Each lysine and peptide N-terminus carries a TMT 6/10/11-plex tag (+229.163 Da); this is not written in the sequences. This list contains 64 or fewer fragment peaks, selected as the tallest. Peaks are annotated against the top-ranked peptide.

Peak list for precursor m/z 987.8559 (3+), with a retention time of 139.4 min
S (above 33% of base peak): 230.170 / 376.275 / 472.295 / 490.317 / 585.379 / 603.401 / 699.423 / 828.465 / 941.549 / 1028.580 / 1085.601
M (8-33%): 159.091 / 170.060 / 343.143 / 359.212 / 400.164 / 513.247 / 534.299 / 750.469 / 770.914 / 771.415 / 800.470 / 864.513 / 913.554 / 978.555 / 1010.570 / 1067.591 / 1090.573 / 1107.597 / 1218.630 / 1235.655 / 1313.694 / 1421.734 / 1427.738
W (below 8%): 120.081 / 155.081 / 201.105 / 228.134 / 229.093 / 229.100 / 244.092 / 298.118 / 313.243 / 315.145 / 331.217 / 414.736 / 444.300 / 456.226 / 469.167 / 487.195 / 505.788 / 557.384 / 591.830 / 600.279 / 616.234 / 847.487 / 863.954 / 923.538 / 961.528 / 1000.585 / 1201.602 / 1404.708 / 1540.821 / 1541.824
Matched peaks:
828.465,b5
490.317,y2
230.170,cleaved tag
941.549,b6
603.401,y3
1085.601,b8
585.379,b3
1028.580,b7
472.295,b2
376.275,y1
699.423,b4
750.469,y4
359.212,b1
159.091,immonium W
1067.591,b8-H2O
343.143,internal PMN
978.555,y6
1107.597,y7
800.470,a5
864.513,y5
1010.570,b7-H2O
1235.655,y8
1218.630,y8-NH3
1427.738,b11
1421.734,y9
400.164,internal GPMN
913.554,a6
1313.694,b10
1090.573,y7-NH3
444.300,a2
961.528,y6-NH3
315.145,internal WQ
456.226,internal PMNL
331.217,a1
228.134,internal IN
201.105,internal PM-CO
557.384,a3
1404.708,y9-NH3
1541.824,b12 isotope
1540.821,b12
1000.585,a7
244.092,internal NE
229.100,internal PM
229.093,internal NN
923.538,b6-H2O
155.081,internal GP
847.487,y5-NH3
120.081,immonium F
Match: ELINELSGPMNLWQENNFINK, firm
Monoisotopic mass: 2960.5472 Da; Error: -0.4 ppm; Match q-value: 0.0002; Protein match: UDP-glucuronosyltransferase (Ugt35B1, Q9XYN3); Location: 80-100; Species: Drosophila melanogaster

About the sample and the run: Species of origin: Drosophila melanogaster. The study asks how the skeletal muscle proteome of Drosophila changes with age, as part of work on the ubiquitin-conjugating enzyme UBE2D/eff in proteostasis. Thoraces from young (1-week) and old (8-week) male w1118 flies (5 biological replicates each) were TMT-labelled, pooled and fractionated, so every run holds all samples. The sample: run type: fraction series; strain: w1118; material: thorax (skeletal muscle), male; mixed conditions: age 1 week and 8 weeks; fraction: 1. The proteins were cleaved with trypsin. For these measurements the instrument was Orbitrap Fusion and fragmentation was done by HCD.